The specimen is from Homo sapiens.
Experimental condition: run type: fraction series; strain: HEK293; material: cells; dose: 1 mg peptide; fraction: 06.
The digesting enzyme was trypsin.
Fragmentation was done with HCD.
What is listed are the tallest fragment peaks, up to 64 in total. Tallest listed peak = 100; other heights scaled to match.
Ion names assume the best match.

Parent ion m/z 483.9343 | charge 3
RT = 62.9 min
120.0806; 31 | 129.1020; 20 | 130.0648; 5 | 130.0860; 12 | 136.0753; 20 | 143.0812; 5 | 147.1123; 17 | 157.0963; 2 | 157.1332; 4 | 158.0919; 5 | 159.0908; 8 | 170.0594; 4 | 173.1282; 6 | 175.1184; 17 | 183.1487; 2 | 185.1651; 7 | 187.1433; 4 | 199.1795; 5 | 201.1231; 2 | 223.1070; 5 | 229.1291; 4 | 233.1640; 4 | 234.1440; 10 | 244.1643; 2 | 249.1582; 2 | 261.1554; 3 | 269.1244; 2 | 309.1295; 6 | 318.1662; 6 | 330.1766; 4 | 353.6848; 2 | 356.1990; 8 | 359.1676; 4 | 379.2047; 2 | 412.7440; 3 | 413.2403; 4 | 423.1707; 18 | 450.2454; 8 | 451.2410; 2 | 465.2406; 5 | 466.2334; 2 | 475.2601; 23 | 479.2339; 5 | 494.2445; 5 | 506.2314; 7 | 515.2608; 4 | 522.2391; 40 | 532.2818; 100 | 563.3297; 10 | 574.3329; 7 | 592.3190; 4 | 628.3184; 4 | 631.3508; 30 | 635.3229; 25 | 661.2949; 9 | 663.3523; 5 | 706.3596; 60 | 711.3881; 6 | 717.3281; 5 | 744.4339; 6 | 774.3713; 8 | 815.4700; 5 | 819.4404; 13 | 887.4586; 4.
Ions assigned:
y_1 +R: 175.1184
y_5: 475.2601
y_6 +G: 532.2818
y_7 +V: 631.3508
y_8 +L: 744.4339
y_9 +A: 815.4700
b_3 +(carb)-AGH: 309.1295
b_4 +N: 423.1707
b_5 +V: 522.2391
b_6 +I: 635.3229
b_6(2+): 318.1662
b_7 +A: 706.3596
b_7(2+): 353.6848
b_8 +L: 819.4404
y_1-NH3: 158.0919
y_2-NH3: 229.1291
y_3-NH3: 330.1766
y_6-NH3: 515.2608
a_5: 494.2445
internal-VG-CO: 129.1020
internal-VG: 157.0963
Best hit: (carb)-AGHNVIALVGGATAR
Match confidence: secure, 99%
Could also be: n/a
Formula: C61H104N22O19; Theoretical neutral mass: 1448.7848 Da; Mass error: -2.6 ppm; Cleavages seen: 9 of 14; Source protein: Tyrosine--tRNA ligase, mitochondrial (YARS2, Q9Y2Z4); Residues the ladder does not order: A1-H3, G11-A14